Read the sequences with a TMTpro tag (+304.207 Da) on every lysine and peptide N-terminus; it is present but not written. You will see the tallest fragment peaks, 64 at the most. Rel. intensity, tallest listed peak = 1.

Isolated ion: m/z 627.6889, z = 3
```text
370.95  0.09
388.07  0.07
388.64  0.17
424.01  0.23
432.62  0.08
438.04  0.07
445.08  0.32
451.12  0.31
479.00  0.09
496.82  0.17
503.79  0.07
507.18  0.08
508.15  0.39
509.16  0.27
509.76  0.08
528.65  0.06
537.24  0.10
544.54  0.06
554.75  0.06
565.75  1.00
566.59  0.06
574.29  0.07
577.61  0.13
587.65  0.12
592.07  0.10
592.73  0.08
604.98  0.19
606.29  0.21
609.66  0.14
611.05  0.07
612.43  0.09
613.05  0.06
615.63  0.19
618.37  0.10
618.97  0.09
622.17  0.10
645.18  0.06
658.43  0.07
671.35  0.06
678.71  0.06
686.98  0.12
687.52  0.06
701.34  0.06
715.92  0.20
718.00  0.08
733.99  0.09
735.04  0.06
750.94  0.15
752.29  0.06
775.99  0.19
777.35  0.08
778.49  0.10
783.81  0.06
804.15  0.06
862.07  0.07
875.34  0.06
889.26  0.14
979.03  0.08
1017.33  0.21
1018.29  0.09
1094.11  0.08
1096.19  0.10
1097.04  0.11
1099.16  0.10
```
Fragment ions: 451.12 -> y1 | 508.15 -> y2 | 622.17 -> y3 | 432.62 -> y5++ | 496.82 -> y6++ | 889.26 -> b5 | 445.08 -> b5++ | 1017.33 -> b6 | 565.75 -> b7++ | 715.92 -> b10++ | 1018.29 -> b6 M+1
Best hit: DEQVLQLENGK (high)
Calculated monoisotopic mass: 1880.0500 Da
Bonds covered: 6 of 10
Stretches of unproven order: D1-L5

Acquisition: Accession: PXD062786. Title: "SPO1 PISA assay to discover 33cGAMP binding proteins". Biological source: Bacillus phage SPO1. The study asks which proteins in Bacillus phage SPO1-infected cell lysate bind the bacterial immune signal 3′3′-cGAMP, as part of discovering the anti-CBASS protein Acb4. Lysates were incubated with buffer, 3′3′-cGAMP or 3′3′-cGG, heated across a temperature gradient, and the soluble proteins were compared by TMT-multiplexed proteome integral solubility alteration (PISA) proteomics. Sample conditions: material: phage-infected cell lysate; extract: soluble protein after heat treatment (PISA); multiplexed conditions: buffer control, 3′3′-cGAMP 200 µM, 3′3′-cGG 200 µM; heat gradient 48–58 °C. Protein digestion was performed with trypsin. Precursors were fragmented using CID; instrument: Orbitrap Eclipse. Fragments were measured at unit resolution, so match them within 0.5 m/z.